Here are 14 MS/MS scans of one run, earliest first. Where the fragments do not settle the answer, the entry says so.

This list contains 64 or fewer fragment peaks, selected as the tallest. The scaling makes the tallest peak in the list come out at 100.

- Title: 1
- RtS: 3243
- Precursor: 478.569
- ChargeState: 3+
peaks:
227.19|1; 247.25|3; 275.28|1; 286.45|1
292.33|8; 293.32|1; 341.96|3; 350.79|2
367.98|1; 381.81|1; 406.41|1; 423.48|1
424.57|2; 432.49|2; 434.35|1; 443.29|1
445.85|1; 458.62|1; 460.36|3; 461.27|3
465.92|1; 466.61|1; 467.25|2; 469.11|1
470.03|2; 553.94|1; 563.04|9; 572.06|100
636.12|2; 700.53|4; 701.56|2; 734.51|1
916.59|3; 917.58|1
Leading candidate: YKPESEELT(-h2o)AER
Posterior probability: 0.45
Not ruled out: YKPESEELTAE(-h2o)R (confidence 0.30); YKPESEE(-h2o)LTAER (confidence 0.10)
Fragment matches (first sequence): 572.06 -> y10++, 563.04 -> y10-H2O++, 292.33 -> b2, 700.53 -> y6, 341.96 -> y6-H2O++, 916.59 -> y8, 432.49 -> b7++, 701.56 -> y6 M+1, 917.58 -> y8 M+1

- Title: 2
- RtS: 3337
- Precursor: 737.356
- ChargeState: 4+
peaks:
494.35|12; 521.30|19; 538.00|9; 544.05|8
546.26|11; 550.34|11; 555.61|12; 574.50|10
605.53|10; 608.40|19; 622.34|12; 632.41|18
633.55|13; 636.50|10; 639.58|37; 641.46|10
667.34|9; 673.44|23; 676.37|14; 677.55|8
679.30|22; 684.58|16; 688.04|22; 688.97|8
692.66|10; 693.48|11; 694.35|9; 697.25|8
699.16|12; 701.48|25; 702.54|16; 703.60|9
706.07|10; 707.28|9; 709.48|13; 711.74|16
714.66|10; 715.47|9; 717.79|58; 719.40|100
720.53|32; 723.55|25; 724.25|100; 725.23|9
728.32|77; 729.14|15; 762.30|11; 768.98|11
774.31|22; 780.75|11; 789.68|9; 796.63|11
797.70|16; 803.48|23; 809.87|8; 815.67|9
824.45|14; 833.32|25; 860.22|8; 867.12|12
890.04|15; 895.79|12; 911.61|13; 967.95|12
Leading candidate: QEKPAEKPAETPVATSPTATDSTSGDSSR at M+1
Posterior probability: 0.85
Fragment matches: 717.79 -> b21+++, 521.30 -> y5, 608.40 -> y6, 789.68 -> b15++

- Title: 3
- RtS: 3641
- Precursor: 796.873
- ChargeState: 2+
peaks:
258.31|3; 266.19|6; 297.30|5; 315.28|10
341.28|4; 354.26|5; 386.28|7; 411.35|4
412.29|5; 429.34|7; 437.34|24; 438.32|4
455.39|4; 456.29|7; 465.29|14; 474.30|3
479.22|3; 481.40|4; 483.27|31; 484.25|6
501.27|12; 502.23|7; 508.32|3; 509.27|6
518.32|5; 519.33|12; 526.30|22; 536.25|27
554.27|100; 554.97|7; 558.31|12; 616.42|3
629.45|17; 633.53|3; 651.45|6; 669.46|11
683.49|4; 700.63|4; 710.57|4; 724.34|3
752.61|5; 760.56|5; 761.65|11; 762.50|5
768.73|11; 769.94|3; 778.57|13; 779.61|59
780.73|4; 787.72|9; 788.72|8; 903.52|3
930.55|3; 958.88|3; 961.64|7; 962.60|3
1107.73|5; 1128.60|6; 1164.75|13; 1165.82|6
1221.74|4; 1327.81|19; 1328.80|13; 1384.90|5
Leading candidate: AHYGGFTVQNE(cam)ANK
Posterior probability: 0.25
Not ruled out: AH(cam)YGGFTVQNEANK (confidence 0.10)
Fragment matches (first sequence): 554.27 -> y9++, 1164.75 -> y10, 501.27 -> y4-NH3, 761.65 -> y13++, 315.28 -> y3-NH3, 787.72 -> p-H2O++, 429.34 -> b4, 961.64 -> b9, 1165.82 -> y10 M+1, 518.32 -> y4, 354.26 -> b3-H2O, 760.56 -> y6, 1384.90 -> y12, 1107.73 -> y9, 411.35 -> b4-H2O, 1221.74 -> y11, 633.53 -> b6, 962.60 -> b9 M+1

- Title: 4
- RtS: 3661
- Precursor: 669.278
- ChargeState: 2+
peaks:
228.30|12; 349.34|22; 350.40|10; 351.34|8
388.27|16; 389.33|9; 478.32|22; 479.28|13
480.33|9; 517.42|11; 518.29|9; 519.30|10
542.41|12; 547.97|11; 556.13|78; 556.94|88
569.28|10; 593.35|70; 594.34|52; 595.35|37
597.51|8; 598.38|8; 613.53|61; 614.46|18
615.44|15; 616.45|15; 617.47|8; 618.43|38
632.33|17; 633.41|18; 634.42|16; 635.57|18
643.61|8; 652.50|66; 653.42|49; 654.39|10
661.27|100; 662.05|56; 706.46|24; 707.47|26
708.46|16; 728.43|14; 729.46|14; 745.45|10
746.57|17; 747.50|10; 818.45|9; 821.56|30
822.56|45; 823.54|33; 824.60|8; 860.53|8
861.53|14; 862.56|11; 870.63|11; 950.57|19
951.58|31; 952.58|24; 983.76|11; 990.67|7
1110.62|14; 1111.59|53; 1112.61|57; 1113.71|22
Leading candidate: LNC(cam)EDIDE(me)C(cam)R
Posterior probability: 0.60
Not ruled out: LNC(cam)EDIDEC(cam)R(me) (confidence 0.25)
Fragment matches (first sequence): 556.13 -> y8++, 593.35 -> y4, 821.56 -> y6, 706.46 -> y5, 478.32 -> y3, 950.57 -> y7, 632.33 -> b5, 388.27 -> b3, 728.43 -> b6-NH3, 1110.62 -> y8, 228.30 -> b2, 517.42 -> b4, 745.45 -> b6, 860.53 -> b7

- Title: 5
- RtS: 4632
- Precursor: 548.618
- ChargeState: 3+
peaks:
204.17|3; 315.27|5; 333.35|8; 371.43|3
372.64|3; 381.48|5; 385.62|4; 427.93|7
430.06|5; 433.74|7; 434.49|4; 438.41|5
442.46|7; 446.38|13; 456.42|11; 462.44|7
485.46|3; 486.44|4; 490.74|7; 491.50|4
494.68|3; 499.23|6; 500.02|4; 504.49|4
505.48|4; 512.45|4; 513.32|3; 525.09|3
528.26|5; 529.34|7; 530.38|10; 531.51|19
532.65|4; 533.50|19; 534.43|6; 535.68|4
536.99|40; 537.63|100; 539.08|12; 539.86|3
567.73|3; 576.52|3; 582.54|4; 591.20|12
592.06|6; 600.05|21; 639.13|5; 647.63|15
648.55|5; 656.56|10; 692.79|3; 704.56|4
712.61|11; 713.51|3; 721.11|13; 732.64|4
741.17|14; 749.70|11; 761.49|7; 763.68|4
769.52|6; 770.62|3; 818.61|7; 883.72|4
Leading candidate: LEHLYLNNNSIE(cam)K
Posterior probability: 0.60
Not ruled out: LEHLYLNNNSIEK(cam) (confidence 0.10)
Fragment matches (first sequence): 600.05 -> b10++, 533.50 -> y4, 647.63 -> y5 or b11-H2O++, 446.38 -> y3, 591.20 -> b10-H2O++, 749.70 -> b12++, 656.56 -> b5 or b11++, 333.35 -> y2, 761.49 -> y6, 442.46 -> b7++, 534.43 -> y4 M+1, 769.52 -> b6, 438.41 -> y7++, 381.48 -> y6++, 883.72 -> b7, 770.62 -> b6 M+1, 576.52 -> y9++

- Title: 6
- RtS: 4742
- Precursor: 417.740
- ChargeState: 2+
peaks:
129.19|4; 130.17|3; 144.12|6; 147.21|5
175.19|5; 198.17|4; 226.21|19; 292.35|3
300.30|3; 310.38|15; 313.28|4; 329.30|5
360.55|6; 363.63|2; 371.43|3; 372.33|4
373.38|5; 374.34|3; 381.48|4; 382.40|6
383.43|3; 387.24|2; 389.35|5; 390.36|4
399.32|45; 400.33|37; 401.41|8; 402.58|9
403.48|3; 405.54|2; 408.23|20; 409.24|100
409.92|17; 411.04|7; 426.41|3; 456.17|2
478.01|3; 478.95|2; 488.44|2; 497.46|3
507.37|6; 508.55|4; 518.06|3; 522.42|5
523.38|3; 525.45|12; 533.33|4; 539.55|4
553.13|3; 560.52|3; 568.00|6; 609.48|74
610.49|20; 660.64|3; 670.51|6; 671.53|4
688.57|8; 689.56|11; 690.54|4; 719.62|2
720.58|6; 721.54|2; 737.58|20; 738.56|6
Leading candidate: PQSIVYK
Posterior probability: 0.99
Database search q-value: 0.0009
Fragment matches: 609.48 -> y5, 737.58 -> y6, 610.49 -> y5 M+1, 226.21 -> b2, 310.38 -> y2, 525.45 -> b5, 688.57 -> b6, 738.56 -> y6 M+1, 507.37 -> b5-H2O, 670.51 -> b6-H2O, 522.42 -> y4, 147.21 -> y1, 313.28 -> b3, 198.17 -> a2, 129.19 -> y1-H2O, 426.41 -> b4, 719.62 -> y6-H2O

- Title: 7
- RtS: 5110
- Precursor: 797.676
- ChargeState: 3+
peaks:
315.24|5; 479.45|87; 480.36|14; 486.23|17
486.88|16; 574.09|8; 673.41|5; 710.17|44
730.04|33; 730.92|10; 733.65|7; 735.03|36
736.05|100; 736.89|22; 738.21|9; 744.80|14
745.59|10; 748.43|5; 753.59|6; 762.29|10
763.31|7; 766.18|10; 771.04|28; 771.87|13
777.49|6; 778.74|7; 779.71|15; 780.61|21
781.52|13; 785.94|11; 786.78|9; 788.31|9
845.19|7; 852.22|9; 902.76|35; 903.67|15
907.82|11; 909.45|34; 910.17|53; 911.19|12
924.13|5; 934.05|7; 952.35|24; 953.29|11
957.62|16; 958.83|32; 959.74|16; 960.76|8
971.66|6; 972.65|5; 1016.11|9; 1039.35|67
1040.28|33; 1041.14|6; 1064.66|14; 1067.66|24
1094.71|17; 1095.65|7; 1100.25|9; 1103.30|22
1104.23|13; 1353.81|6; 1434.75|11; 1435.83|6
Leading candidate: GEQC(cam)VDIDEC(pam)TIPPYC(cam)HQR
Posterior probability: 0.70
Fragment matches: 736.05 -> y17+++, 479.45 -> y7++, 1039.35 -> y16++, 909.45 -> y14++, 958.83 -> y15++, 1103.30 -> y17++, 957.62 -> y7, 1434.75 -> b12, 766.18 -> b13++, 738.21 -> y11++, 852.22 -> y13++, 574.09 -> b5, 778.74 -> y18+++, 1435.83 -> b12 M+1, 673.41 -> y10++, 315.24 -> b3

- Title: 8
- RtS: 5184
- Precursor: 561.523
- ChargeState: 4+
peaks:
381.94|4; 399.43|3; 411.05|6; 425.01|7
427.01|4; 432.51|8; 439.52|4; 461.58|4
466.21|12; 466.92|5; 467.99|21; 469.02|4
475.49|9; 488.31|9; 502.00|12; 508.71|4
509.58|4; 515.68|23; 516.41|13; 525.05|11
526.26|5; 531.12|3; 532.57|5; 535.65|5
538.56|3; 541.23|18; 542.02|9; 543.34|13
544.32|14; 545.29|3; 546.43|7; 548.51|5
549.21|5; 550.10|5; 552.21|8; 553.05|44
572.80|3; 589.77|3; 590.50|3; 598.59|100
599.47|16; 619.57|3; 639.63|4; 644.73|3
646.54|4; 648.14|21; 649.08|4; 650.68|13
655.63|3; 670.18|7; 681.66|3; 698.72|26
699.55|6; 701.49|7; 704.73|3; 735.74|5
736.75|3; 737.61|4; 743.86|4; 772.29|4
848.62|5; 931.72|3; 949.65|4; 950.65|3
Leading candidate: LYHSEAFTVNFGDTEE(cam)AKK
Posterior probability: 0.30
Not ruled out: LYHSEAFTVNFGDTEEAK(cam)K (confidence 0.15); LYHSEAFTVNFGDTE(cam)EAKK (confidence 0.15); LYHSEAFTVNFGD(cam)TEEAKK (confidence 0.05)
Fragment matches (first sequence): 598.59 -> y10++, 698.72 -> y12++, 648.14 -> y11++, 467.99 -> y8++, 541.23 -> y9++, 466.21 -> y12+++ or b8-H2O++, 525.05 -> b9++, 475.49 -> b8++

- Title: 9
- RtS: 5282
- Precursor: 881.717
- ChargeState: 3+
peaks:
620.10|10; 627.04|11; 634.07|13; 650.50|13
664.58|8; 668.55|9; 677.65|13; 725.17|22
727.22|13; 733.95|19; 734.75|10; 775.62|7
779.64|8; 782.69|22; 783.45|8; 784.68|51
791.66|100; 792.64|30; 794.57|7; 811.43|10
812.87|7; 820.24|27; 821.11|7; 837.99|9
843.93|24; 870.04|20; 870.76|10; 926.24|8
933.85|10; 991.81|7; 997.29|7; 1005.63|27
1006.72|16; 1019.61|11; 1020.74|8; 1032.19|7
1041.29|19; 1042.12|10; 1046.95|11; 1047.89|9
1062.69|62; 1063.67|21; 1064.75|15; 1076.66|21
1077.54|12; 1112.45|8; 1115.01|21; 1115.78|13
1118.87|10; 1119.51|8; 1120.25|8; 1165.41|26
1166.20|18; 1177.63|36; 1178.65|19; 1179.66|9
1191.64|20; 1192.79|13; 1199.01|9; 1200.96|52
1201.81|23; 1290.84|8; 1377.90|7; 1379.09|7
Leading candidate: unidentified

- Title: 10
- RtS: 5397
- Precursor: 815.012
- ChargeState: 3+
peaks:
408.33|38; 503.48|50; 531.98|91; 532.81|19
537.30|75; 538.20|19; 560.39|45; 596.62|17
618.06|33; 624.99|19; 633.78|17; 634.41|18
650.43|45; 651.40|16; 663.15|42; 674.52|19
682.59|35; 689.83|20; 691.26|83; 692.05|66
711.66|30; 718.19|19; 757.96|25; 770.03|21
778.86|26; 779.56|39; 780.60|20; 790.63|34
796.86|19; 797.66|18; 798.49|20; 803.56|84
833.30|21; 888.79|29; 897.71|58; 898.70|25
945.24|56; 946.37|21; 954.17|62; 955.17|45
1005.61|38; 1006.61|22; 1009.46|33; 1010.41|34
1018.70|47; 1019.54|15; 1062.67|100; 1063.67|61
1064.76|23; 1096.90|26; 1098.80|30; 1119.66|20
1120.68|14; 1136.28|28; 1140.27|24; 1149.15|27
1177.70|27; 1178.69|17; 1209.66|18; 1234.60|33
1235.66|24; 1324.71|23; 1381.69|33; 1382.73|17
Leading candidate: not identified

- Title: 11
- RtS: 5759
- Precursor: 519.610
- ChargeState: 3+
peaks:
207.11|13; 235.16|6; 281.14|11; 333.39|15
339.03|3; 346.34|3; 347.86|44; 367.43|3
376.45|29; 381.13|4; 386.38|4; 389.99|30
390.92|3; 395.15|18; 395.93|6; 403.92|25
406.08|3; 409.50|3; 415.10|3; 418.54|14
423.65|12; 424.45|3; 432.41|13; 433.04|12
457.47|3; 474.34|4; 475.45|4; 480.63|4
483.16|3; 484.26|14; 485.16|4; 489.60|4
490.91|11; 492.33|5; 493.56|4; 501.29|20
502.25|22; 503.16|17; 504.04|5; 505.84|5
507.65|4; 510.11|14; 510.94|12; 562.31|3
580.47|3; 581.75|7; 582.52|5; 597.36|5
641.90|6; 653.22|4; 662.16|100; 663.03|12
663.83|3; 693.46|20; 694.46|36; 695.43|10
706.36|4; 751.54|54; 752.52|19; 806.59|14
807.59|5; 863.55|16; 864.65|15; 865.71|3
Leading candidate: SFC(cam)K(cam)ILGPLSYSK
Posterior probability: 0.90
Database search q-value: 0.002
Fragment matches: 662.16 -> y11++, 751.54 -> y7, 347.86 -> y6++, 694.46 -> y6, 376.45 -> y7++, 403.92 -> b6++, 693.46 -> b5, 752.52 -> y7 M+1, 395.15 -> b3, 863.55 -> b7, 484.26 -> y4, 806.59 -> b6, 432.41 -> b7++, 207.11 -> a2, 433.04 -> y8++, 490.91 -> y12+++, 695.43 -> y6 M+1, 235.16 -> b2, 597.36 -> y5, 807.59 -> b6 M+1, 485.16 -> y4 M+1, 489.60 -> y9++, 562.31 -> b4-H2O

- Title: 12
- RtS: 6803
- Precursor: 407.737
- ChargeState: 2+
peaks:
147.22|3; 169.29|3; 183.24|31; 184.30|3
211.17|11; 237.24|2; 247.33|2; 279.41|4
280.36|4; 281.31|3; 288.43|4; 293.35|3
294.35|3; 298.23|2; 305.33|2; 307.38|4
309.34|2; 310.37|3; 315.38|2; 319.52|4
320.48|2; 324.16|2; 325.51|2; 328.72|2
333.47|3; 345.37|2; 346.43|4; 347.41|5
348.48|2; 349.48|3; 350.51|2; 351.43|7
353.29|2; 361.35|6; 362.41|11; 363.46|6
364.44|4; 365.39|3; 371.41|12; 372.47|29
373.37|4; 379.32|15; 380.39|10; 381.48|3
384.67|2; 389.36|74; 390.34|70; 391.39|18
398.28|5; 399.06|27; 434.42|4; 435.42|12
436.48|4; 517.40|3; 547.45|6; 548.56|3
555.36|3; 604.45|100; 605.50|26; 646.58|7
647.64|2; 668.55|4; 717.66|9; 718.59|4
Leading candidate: PISEQIK
Posterior probability: 0.90
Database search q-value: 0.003
Fragment matches: 604.45 -> y5, 183.24 -> a2, 399.06 -> p-H2O++, 605.50 -> y5 M+1, 371.41 -> y3-NH3, 211.17 -> b2, 717.66 -> y6, 718.59 -> y6 M+1, 668.55 -> b6, 555.36 -> b5, 147.22 -> y1, 517.40 -> y4, 298.23 -> b3

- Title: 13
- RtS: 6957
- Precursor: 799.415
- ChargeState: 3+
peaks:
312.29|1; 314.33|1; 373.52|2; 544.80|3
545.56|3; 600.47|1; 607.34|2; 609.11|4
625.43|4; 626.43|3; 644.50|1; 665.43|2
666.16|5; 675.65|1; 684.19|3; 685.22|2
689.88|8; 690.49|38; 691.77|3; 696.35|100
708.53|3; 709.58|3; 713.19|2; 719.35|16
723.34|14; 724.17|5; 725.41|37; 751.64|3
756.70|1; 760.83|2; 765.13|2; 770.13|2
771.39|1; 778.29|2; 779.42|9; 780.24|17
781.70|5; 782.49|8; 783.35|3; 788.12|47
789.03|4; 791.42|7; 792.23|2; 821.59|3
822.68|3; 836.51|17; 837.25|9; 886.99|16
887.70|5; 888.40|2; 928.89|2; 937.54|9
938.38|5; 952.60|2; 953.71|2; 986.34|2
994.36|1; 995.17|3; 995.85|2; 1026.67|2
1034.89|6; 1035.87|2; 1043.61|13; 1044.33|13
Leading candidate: EIS(-h2o)PDTTLLDLQNNDISELRK
Posterior probability: 0.15
Not ruled out: E(-h2o)ISPDTTLLDLQNNDISELRK (confidence 0.10); EISPD(-h2o)TTLLDLQNNDISELRK (confidence 0.05); EISPDT(-h2o)TLLDLQNNDISELRK (confidence 0.05)
Fragment matches (first sequence): 723.34 -> y12++, 779.42 -> y13++, 689.88 -> y18-H2O+++, 609.11 -> y10++, 625.43 -> b6, 544.80 -> y9++

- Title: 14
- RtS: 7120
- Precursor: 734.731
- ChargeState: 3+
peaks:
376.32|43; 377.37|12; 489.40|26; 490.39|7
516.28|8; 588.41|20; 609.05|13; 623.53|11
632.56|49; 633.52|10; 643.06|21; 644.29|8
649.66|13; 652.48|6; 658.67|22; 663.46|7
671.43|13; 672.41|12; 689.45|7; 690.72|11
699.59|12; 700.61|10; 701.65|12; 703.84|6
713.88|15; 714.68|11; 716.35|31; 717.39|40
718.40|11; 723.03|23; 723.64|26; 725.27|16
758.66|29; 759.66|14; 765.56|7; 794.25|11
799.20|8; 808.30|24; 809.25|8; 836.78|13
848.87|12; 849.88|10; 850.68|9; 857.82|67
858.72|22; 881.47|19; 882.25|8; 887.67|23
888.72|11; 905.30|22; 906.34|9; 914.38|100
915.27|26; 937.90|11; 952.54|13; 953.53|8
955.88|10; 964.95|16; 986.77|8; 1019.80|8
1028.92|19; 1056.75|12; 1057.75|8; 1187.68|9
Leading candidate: KLGGTID(me)DC(cam)ELVEGLVLTQK
Posterior probability: 0.40
Not ruled out: KLGGTIDD(me)C(cam)ELVEGLVLTQK (confidence 0.20); KLGGTIDDC(cam)E(me)LVEGLVLTQK (confidence 0.20); K(me)LGGTIDDC(cam)ELVEGLVLTQK (confidence 0.05)
Fragment matches (first sequence): 914.38 -> b17++, 857.82 -> b16++, 376.32 -> y3, 758.66 -> y7, 489.40 -> y4, 723.03 -> b13++, 887.67 -> y8, 658.67 -> b12++, 588.41 -> y5, 1028.92 -> b19++ or y19-H2O++, 759.66 -> y7 M+1, 952.54 -> y17++, 609.05 -> b11++, 377.37 -> y3 M+1, 699.59 -> b7, 701.65 -> y6, 888.72 -> y8 M+1, 986.77 -> y9, 1019.80 -> b19-H2O++, 490.39 -> y4 M+1

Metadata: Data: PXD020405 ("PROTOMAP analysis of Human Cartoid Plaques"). Source species: Homo sapiens. The sample: material: carotid atherosclerotic plaque tissue; clinical group: carotid atherosclerosis; method: SDS-PAGE in-gel tryptic digest, label-free LC-MS/MS; fraction: gel band 10. enzyme=trypsin. Fragmentation | CID. MS2 resolution: low (0.5 m/z tolerance).